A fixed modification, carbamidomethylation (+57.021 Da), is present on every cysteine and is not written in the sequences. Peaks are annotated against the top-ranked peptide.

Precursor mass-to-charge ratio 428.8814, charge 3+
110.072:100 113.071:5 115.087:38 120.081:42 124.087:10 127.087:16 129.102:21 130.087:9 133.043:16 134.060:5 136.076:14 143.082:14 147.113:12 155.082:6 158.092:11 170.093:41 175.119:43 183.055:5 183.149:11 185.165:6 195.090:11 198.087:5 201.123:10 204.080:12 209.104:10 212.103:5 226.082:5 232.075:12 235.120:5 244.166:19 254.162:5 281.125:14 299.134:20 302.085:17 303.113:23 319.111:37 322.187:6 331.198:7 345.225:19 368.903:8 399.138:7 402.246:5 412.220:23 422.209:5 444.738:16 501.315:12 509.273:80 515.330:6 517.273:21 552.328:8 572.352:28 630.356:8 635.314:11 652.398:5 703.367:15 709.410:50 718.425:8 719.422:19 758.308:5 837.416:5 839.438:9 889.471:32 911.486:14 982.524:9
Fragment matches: 110.072 (imm(H)), 709.410 (y6+), 175.119 (y1+), 115.087 (a2+), 572.352 (y5+), 303.113 (b3+), 412.220 (y7-NH3++), 133.043 (imm(C(cam))), 911.486 (y8+), 143.082 (b2+), 501.315 (y4+), 158.092 (y1-NH3+), 982.524 (y9+), 402.246 (y3+)
Best match: AACAAMHAVNLR, probability 99%
Theoretical neutral mass: 1283.6227 Da
Mass error: -0.3 ppm
Bond coverage: 8 of 11

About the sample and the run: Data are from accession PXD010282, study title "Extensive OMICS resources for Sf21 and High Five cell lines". The study covers Spodoptera frugiperda and Trichoplusia ni. Conditions of this sample: strain: Sf21; material: cells; extract: tryptic peptides, high pH reversed-phase prefractionated; method: MaxQuant Andromeda peak list, HCD FTMS. Digested with trypsin. Peaks come from MaxQuant's processed lists, in which most multiply charged fragments are given as 1+.